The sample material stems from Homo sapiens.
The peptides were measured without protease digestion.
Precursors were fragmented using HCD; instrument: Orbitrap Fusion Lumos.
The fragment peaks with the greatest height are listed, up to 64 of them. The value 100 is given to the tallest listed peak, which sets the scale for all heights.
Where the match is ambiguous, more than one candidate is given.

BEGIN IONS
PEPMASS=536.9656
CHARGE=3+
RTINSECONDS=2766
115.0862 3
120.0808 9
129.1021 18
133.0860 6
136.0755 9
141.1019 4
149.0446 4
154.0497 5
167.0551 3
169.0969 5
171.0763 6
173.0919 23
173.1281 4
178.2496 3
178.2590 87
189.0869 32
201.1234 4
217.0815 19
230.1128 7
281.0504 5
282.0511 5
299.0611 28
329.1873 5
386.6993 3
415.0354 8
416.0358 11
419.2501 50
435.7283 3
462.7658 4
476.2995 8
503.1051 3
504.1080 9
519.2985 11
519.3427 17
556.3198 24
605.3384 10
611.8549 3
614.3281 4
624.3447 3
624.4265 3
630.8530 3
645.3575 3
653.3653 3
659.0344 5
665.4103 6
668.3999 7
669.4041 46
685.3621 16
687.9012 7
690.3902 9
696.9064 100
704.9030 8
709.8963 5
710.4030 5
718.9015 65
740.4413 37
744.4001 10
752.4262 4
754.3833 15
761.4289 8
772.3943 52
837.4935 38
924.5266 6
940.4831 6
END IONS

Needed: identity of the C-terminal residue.
G, that is, glycine.

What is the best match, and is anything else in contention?
SEGLRAASPALRLGGPG
Confidence: near certain, 99%

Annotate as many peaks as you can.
[(141.1019, "int(PA-CO)"), (169.0969, "int(PA)"), (173.0919, "y2"), (189.0869, "a2"), (217.0815, "b2"), (230.1128, "y3"), (386.6993, "b8++"), (419.2501, "y9++"), (462.7658, "y10++"), (556.3198, "y6"), (605.3384, "b12++"), (611.8549, "y13++"), (614.3281, "b6"), (653.3653, "b13-NH3++"), (668.3999, "y14++"), (669.4041, "y7"), (685.3621, "b7"), (687.9012, "y15-H2O++"), (690.3902, "b14++"), (696.9064, "y15++"), (709.8963, "b15-H2O++"), (710.4030, "b15-H2O++ 13C"), (718.9015, "b15++"), (740.4413, "y8"), (744.4001, "a8"), (752.4262, "y16-H2O++"), (754.3833, "b8-H2O"), (761.4289, "y16++"), (772.3943, "b8"), (837.4935, "y9"), (924.5266, "y10"), (940.4831, "b10")]

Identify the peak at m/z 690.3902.
What appears at m/z 690.3902 is b14++, namely the first 14 residues (SEGLRAASPALRLG), charge 2+.

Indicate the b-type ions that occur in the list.
b2, b6, b7, b8, b10, b12, b14 and b15.

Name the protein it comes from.
Alpha-L-iduronidase (IDUA, P35475), residues 206 to 222.

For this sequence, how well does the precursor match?
A theoretical m/z of 536.9654 puts the error at +0.4 ppm.